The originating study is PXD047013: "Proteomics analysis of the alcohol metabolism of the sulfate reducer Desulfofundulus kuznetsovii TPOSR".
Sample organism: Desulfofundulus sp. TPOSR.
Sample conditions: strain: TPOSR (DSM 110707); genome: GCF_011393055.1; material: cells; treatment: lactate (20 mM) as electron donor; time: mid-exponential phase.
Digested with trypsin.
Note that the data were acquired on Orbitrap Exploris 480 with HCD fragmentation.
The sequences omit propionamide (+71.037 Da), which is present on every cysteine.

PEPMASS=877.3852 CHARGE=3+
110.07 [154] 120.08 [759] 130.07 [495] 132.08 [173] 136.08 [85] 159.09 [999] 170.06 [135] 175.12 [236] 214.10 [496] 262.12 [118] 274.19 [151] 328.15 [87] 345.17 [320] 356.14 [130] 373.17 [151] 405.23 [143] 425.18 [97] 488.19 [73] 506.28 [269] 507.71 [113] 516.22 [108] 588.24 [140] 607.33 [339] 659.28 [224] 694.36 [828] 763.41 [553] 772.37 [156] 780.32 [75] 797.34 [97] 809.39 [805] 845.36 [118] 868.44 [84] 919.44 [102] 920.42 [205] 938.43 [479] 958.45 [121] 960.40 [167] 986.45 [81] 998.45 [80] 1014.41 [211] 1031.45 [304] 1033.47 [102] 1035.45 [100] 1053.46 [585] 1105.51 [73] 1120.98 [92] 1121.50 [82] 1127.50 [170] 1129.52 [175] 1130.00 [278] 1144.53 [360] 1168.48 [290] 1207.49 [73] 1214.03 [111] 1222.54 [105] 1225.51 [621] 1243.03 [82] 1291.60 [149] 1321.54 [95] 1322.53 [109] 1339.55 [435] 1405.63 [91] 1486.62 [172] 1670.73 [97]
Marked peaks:
  175.12 y1 +R
  274.19 y2 +V
  405.23 y3 +M
  506.28 y4 +T
  607.33 y5 +T
  694.36 y6 +S
  809.39 y7 +D
  938.43 y8 +E
  1053.46 y9 +D
  1168.48 y10 +D
  1225.51 y11 +G
  1339.55 y12 +N
  1486.62 y13 +F
  1670.73 y15 +AL
  1222.54 y21(2+)
  373.17 b2 +WW
  488.19 b3 +D
  797.34 b6 +ATH
  960.40 b7 +Y
  1031.45 b8 +A
  516.22 b8(2+)
  1144.53 b9 +L
  1291.60 b10 +F
  1405.63 b11 +N
  920.42 y8-H2O
  1035.45 y9-H2O
  1207.49 y11-H2O
  1321.54 y12-H2O
  1322.53 y12-NH3
  1120.98 y20-NH3(2+)
  1214.03 y21-NH3(2+)
  345.17 a2
  262.12 int(FN)
  425.18 int(DATH)
  110.07 imm. H
  120.08 imm. F
  136.08 imm. Y
  159.09 imm. W
Call: WWDATHYALFNGDDEDSTTMVR
Certainty: 99%
Alternatives: nothing close
Molecular formula: C116H160N30O39S | Precursor mass error: +6.0 ppm | Explained intensity: 70% | Cleavages seen: 19 of 21